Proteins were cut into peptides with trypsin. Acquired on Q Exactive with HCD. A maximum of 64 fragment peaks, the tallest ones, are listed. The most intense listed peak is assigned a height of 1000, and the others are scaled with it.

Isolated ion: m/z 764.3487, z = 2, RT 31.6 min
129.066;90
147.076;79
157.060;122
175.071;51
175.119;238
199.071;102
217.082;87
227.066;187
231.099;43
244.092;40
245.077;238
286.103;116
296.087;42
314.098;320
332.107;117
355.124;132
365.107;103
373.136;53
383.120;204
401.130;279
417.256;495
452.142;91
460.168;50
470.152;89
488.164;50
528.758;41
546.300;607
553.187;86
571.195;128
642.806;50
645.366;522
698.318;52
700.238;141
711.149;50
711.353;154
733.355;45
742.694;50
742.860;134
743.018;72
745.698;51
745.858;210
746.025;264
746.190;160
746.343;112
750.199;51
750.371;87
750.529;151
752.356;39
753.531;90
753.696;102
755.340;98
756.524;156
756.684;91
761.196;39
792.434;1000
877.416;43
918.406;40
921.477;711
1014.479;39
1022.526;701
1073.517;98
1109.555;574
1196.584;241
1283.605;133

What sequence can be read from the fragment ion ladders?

Precursor at m/z 764.3487 and 2+, hence neutral mass 1526.683 Da.

Reading from the C-terminal end, the y series starts at water plus a proton (19.018):
y1 175.119: +156.101 = R
y 417.256: +242.137 = a gap that could be E + L/I, or K + N
y 546.300: +129.044 = E
y 645.366: +99.066 = V
y 792.434: +147.068 = F
y 921.477: +129.043 = E
y 1022.526: +101.049 = T
y 1109.555: +87.029 = S
y 1196.584: +87.029 = S
From the end of the y ladder to the whole peptide (MH+): 331.11 = residues not identified by this step

b series | from N-terminus | start H+ (1.007):
b2 245.077: +244.070 = a gap that could be D + E, or M(+15.99) + P
b3 332.107: +87.030 = S

So far the sequence reads {244.070}SSSTEFVE{242.137}R, with masses in place of the unread parts.

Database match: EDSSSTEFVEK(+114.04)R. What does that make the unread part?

244.070 Da is ED, whose residues add up to 244.070.
242.137 Da is K(+114.04), whose residues add up to 242.138.
Peptide mass: 1526.685 Da (calculated).

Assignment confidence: almost certain, 99%
Ions assigned:
  175.119 y1
  417.256 y2
  546.300 y3
  645.366 y4
  792.434 y5
  921.477 y6
  1022.526 y7
  1109.555 y8
  1196.584 y9
  245.077 b2
  332.107 b3
  227.066 b2-H2O
  314.098 b3-H2O
  401.130 b4-H2O
  488.164 b5-H2O
  217.082 a2
  755.340 prec-H2O++
  147.076 int SS-CO
  157.060 int SS-H2O
  175.071 int SS
  231.099 int TE